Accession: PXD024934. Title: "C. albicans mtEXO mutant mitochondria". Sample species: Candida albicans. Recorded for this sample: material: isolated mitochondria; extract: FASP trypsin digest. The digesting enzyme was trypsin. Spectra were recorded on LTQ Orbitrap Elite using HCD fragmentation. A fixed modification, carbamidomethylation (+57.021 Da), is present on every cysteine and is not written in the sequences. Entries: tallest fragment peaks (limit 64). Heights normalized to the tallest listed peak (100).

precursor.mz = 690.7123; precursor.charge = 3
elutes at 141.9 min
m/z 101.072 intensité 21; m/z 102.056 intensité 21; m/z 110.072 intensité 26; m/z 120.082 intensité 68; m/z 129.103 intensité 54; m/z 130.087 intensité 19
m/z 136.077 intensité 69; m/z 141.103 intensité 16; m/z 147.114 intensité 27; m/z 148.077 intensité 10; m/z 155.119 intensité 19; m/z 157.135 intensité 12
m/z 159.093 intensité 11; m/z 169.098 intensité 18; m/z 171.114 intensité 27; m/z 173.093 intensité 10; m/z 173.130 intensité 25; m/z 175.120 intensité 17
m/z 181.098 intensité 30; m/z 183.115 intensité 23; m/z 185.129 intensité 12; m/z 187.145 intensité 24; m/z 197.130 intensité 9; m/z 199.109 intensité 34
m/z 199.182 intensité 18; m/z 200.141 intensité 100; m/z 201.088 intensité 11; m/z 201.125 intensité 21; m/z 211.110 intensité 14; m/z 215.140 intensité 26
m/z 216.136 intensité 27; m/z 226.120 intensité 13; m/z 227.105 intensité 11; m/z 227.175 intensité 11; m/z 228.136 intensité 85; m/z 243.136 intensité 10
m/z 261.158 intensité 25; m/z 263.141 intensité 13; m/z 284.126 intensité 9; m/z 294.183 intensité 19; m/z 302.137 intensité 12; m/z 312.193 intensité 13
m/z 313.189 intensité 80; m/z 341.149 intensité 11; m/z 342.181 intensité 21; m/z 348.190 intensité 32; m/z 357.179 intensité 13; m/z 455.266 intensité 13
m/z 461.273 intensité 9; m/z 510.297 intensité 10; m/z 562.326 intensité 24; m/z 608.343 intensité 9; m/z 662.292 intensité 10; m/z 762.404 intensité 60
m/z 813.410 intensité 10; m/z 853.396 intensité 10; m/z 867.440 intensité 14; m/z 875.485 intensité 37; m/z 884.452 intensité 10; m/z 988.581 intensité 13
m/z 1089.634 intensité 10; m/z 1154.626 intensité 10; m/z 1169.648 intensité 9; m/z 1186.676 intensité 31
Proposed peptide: NLNLEQTAPTLIAETLSNK [99%]
Theoretical neutral mass: 2069.1004 Da
Bonds covered: 14 of 18
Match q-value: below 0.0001
Protein: Small ribosomal subunit protein mS29 (CAALFM_C602370CA, A0A1D8PPW1)
Taxon: Candida albicans
Marked peaks:
101.072  immonium Q
102.056  immonium E
129.103  y1-H2O
130.087  y1-NH3
147.114  y1
200.141  a2
211.110  b2-NH3
228.136  b2
261.158  y2
284.126  int AET-H2O
294.183  int PTL-H2O
302.137  int AET
312.193  int PTL
342.181  b3
348.190  y3
357.179  int NLE
455.266  b4
461.273  y4
562.326  y5
762.404  y7
813.410  b7
867.440  b8-NH3
875.485  y8
884.452  b8
988.581  y9
1089.634  y10
1169.648  y11-NH3
1186.676  y11